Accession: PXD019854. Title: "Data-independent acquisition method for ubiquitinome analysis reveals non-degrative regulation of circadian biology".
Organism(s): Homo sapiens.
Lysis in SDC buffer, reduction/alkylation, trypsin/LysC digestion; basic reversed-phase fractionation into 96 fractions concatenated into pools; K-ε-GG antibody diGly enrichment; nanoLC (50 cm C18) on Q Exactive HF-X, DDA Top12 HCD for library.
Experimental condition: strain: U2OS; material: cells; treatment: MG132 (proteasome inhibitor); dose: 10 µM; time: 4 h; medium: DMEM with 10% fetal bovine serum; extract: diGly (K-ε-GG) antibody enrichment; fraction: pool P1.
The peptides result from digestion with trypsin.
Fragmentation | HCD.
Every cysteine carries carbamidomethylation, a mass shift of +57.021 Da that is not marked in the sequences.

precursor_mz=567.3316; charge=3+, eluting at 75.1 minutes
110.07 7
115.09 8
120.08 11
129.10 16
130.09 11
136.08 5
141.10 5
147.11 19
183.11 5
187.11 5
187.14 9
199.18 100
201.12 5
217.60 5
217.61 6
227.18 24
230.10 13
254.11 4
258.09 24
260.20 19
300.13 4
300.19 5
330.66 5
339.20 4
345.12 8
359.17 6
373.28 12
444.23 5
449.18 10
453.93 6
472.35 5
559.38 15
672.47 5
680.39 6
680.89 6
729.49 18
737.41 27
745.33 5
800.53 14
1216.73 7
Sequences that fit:
* LLPCSSK[GG]AGLSVLLK | very high
Formula: C75H134N20O22S | Calculated monoisotopic mass: 1698.9702 Da | Intensity explained: 78% | From protein: GPI-anchor transamidase component PIGT (PIGT, Q969N2) | Protein's organism: Homo sapiens | Residues whose order the peaks leave open: P3-C4, S5-K7
Annotated peaks:
- 129.10: y1-H2O+
- 130.09: y1-NH3+
- 147.11: y1+
- 183.11: int(LS-H2O)
- 187.11: int(SV)
- 187.14: y3++
- 199.18: a2+
- 201.12: int(LS)
- 227.18: b2+
- 230.10: int(PC-CO)
- 258.09: int(PC)
- 260.20: y2+
- 300.19: int(LSV)
- 345.12: int(PCS)
- 373.28: y3+
- 472.35: y4+
- 559.38: y5+
- 672.47: y6+
- 729.49: y7+
- 737.41: y13++
- 745.33: int(PCSSK[GG]A)
- 800.53: y8+
- 1216.73: y11+